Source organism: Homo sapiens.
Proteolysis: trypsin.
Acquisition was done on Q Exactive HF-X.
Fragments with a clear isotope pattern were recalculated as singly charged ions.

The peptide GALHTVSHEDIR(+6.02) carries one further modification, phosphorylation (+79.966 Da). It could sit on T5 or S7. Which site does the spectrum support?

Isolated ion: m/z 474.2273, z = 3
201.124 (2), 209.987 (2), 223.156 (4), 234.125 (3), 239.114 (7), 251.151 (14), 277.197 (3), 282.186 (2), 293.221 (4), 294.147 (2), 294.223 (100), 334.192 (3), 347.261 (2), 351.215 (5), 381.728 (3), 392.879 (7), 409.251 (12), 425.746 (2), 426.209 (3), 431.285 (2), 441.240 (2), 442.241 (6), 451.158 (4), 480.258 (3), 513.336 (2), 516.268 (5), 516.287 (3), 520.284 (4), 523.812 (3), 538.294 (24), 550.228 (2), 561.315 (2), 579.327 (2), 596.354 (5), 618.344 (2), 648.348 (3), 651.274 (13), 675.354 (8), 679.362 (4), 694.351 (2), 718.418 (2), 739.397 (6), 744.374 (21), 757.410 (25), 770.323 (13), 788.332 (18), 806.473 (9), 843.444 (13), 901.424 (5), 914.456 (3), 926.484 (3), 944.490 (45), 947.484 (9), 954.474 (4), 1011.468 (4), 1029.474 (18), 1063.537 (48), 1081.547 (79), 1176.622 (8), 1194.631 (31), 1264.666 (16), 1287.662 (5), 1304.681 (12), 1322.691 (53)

It sits on S7: GALHTVS(+79.97)HEDIR(+6.02). A fit to b5 at 480.258 and b6 at 579.327 is obtained with S7 and not with T5.

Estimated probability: 99%
Peak annotations:
294.223 → y2
409.251 → y3
538.294 → y4
675.354 → y5
480.258 → b5
579.327 → b6
277.197 → y2-17
520.284 → y4-18
744.374 → y6-98
843.444 → y7-98
944.490 → y8-98
1081.547 → y9-98
1194.631 → y10-98
561.315 → b6-18
648.348 → b7-98
914.456 → b9-98
1029.474 → b10-98
201.124 → int. TV
223.156 → int. LH-28
239.114 → int. HT
251.151 → int. LH